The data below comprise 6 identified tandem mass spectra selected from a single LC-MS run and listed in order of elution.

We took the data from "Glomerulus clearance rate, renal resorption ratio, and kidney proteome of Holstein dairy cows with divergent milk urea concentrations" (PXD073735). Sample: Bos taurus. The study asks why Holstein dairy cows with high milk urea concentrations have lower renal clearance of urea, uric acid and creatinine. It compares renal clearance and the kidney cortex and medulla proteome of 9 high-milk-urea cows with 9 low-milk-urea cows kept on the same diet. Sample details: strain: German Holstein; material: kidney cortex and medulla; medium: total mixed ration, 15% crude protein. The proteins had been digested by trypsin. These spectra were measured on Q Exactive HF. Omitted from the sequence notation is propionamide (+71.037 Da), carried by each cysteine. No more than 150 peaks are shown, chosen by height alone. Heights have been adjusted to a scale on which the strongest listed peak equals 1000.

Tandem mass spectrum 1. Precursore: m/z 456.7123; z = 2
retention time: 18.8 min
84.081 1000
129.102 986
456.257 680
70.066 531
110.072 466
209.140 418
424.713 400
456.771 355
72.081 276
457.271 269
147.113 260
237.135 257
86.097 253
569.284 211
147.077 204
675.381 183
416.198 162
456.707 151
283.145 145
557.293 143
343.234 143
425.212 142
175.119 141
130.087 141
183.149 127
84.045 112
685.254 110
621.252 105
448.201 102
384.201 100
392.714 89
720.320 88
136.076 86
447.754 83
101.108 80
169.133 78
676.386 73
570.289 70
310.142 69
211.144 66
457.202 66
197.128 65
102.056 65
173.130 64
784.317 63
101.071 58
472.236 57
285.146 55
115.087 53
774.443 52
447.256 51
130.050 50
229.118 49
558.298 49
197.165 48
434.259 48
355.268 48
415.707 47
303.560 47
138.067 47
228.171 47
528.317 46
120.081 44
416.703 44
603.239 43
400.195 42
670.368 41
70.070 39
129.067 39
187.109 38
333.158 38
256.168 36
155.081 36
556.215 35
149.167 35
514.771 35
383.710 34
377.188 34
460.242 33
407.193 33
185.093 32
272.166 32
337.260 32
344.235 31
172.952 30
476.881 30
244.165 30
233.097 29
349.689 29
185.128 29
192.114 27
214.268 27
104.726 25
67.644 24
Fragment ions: 147.113 is y1 +K | 556.215 is y4 +DM[+15.9949]M[+15.9949] | 685.254 is y5 +E | 784.317 is y6 +V | 228.171 is b2 +KV | 472.236 is b4 +ED | 310.142 is b5++ +M[+15.9949] | 129.102 is y1-H2O | 130.087 is y1-NH3 | 377.188 is y3-CH4SO | 621.252 is y5-CH4SO | 720.320 is y6-CH4SO | 211.144 is b2-NH3 | 101.108 is a1 | 424.713 is precursor-CH4SO++ | 448.201 is precursor-NH3++ | 72.081 is imm V | 84.045 is imm E-H2O | 84.081 is imm K-NH3 | 102.056 is imm E | 425.212 is precursor-CH4SO++ isotope
Candidate: KVEDM[+15.9949]M[+15.9949]K (90%)
Matched intensity: 36% | Bonds covered: 6 of 6 | Order not shown by the fragments: none
Probably co-isolated: HVFGQPVK, charge 2, m/z 456.26; its peaks: 237.135 is b2 | 343.234 is y3 | 384.201 is b3 | 528.317 is y5 | 569.284 is b5 | 675.381 is y6

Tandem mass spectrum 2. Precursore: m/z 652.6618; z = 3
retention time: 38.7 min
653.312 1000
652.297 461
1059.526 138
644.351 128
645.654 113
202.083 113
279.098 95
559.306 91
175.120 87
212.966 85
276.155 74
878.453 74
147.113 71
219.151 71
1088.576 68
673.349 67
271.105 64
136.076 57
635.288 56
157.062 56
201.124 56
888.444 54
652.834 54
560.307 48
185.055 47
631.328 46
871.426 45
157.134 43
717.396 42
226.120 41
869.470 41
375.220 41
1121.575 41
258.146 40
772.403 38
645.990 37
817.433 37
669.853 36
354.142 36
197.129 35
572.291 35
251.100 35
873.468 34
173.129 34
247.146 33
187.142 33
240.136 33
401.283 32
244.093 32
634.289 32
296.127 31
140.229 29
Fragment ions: 147.113 is y1 +K | 559.306 is y5 | 673.349 is y6 +N | 888.444 is y8 +NT | 1088.576 is y10 +TV | 669.853 is y12++ +HL | 202.083 is b2 +SN | 871.426 is y8-NH3 | 185.055 is b2-NH3 | 271.105 is b3-H2O | 354.142 is internal SEH | 560.307 is y5 isotope
Candidate: SNSLSEHLTVNTNPDTVK (90%)
Matched intensity: 18% | Bonds covered: 7 of 17 | Order not shown by the fragments: S1-N2, S3-E6, H7-L8, T9-V10, N11-T12, P14-V17

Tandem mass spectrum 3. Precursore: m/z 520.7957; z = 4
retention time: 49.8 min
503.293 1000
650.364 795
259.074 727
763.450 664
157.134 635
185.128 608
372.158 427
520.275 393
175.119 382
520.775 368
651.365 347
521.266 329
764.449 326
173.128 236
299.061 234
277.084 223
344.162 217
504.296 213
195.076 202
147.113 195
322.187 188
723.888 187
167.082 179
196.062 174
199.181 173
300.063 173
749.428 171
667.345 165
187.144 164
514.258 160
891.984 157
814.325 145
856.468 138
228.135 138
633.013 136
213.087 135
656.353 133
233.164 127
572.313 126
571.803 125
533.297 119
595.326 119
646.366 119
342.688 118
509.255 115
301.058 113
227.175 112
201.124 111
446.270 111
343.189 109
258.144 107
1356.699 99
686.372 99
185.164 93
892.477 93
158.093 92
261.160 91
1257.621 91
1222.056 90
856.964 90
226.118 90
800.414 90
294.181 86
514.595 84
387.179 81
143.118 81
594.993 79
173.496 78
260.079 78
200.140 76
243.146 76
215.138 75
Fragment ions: 147.113 is y1 +K | 533.297 is y4 +KEE | 646.366 is y5 +I | 571.803 is y10++ | 1257.621 is y11 +D | 1356.699 is y12 +V | 856.468 is y15++ +LNK | 891.984 is y16++ +A | 594.993 is y16+++ | 656.353 is y18+++ +AL | 185.128 is b2 +IA | 258.144 is y2-H2O | 595.326 is b12-H2O++ | 157.134 is a2 | 856.964 is y15++ isotope
Candidate: IALALNKVDGPDVQIKEEK (99%)
Matched intensity: 19% | Bonds covered: 10 of 18 | Order not shown by the fragments: L5-K7, G10-Q14, K16-E18

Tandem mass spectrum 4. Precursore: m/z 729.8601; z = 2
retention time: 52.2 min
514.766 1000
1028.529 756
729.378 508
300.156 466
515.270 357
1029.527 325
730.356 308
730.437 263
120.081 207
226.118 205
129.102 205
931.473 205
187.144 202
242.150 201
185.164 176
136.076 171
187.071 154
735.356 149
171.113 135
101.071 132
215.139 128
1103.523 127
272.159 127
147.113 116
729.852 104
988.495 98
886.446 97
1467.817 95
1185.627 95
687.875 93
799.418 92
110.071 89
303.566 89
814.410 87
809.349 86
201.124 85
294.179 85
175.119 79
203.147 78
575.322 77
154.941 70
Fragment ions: 175.119 is y1 +R | 735.356 is y6 | 931.473 is y8 +PV | 1028.529 is y9 +P | 514.766 is y9++ | 187.071 is b2 +GE | 300.156 is b3 +I | 272.159 is a3 | 294.179 is internal PPV | 101.071 is imm Q | 120.081 is imm F | 515.270 is y9++ isotope | 1029.527 is y9 isotope
Candidate: GEIMPPVGFNQNR (99%)
Matched intensity: 50% | Bonds covered: 6 of 12 | Order not shown by the fragments: G1-E2, P6-V7, G8-N12

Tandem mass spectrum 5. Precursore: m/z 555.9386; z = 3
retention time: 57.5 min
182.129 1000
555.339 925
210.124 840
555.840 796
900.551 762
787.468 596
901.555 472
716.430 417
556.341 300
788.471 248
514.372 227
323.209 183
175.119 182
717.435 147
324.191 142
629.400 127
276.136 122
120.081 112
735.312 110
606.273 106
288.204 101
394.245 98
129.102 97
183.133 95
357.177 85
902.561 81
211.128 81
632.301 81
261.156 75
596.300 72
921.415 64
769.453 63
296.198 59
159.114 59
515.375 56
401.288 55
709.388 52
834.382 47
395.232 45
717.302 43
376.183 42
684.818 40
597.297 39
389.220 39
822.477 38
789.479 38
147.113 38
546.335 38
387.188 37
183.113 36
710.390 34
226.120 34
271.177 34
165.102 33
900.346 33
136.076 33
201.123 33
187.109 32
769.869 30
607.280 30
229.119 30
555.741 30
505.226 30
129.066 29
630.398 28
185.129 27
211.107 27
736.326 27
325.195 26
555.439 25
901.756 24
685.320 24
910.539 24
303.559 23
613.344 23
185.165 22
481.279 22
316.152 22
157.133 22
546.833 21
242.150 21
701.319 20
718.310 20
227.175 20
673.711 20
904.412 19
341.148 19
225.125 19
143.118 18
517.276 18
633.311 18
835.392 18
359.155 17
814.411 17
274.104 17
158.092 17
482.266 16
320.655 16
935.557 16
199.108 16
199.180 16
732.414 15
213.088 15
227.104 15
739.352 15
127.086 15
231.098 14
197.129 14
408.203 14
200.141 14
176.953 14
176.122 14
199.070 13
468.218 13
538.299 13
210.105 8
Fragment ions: 147.113 is y1 +K | 261.156 is y2 +N | 376.183 is y3 +D | 505.226 is y4 +E | 606.273 is y5 +T | 735.312 is y6 +E | 834.382 is y7 +V | 921.415 is y8 +S | 276.136 is b2 +FQ | 389.220 is b3 +I | 517.276 is b4 +Q | 632.301 is b5 +D | 129.102 is y1-H2O | 359.155 is y3-NH3 | 717.302 is y6-H2O | 814.411 is b7-H2O | 120.081 is imm F | 607.280 is y5 isotope | 718.310 is y6-H2O isotope | 835.392 is y7 isotope
Candidate: FQIQDISVETEDNK (90%)
Matched intensity: 10% | Bonds covered: 12 of 13 | Order not shown by the fragments: F1-Q2

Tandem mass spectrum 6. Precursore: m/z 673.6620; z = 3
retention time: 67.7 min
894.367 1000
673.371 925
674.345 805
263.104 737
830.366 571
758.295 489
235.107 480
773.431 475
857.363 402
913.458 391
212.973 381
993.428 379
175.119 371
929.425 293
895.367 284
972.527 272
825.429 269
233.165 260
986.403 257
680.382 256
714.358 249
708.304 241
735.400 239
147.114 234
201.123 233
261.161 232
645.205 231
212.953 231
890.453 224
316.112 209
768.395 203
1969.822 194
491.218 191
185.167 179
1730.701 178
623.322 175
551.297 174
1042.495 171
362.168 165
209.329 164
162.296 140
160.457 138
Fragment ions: 175.119 is y1 +R | 708.304 is y5 | 894.367 is y7 +GE | 993.428 is y8 +V | 201.123 is b2 +LS | 714.358 is b7 | 913.458 is b10 +AAG | 830.366 is y7-CH4SO | 929.425 is y8-CH4SO | 316.112 is internal DEA | 895.367 is y7 isotope
Candidate: LSVDEAVAAGLVGEEM[+15.9949]QER (90%)
Matched intensity: 31% | Bonds covered: 7 of 18 | Order not shown by the fragments: L1-S2, V3-V7, A8-G10, G13-E14, E15-E18